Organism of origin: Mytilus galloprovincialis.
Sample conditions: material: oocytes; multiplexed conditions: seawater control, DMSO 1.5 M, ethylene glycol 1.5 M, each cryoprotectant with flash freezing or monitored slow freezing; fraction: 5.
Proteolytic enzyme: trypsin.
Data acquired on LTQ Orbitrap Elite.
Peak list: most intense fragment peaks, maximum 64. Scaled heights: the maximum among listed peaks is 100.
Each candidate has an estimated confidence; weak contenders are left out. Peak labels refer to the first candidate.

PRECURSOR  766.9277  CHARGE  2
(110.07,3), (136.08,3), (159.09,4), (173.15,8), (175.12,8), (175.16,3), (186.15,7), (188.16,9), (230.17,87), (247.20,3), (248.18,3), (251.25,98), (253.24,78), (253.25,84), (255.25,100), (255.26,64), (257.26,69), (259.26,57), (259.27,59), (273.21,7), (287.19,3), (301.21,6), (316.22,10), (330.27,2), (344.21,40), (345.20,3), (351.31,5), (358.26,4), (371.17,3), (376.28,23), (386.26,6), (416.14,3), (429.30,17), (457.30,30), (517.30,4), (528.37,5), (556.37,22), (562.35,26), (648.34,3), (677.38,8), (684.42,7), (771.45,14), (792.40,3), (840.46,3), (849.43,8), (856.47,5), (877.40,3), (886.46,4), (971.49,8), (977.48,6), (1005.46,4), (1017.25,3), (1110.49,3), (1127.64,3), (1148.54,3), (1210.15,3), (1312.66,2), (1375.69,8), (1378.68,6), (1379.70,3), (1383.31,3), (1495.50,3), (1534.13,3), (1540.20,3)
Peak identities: 376.28 y1, 562.35 y2, 677.38 y3, 792.40 y4, 849.43 y5, 977.48 y6, 344.21 b1, 457.30 b2, 556.37 b3, 684.42 b4, 856.47 b6, 971.49 b7, 358.26 y1-H2O, 316.22 a1, 429.30 a2, 528.37 a3, 416.14 int. QGDD, 159.09 W immonium, 230.17 whole tag
Putative peptide: [+229.1629]-NLVQGDDWK[+229.1629]
Match probability: 99%
Modified residues: a TMT 6/10/11-plex tag on the N-terminus and a TMT 6/10/11-plex tag on K9
Molecular formula: C63[13C]8H111N15[15N]2O20
Calculated monoisotopic mass: 1531.8400 Da
Matched intensity: 29%
Cleavages seen: 8 of 8
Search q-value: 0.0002
Taxon: Mytilus galloprovincialis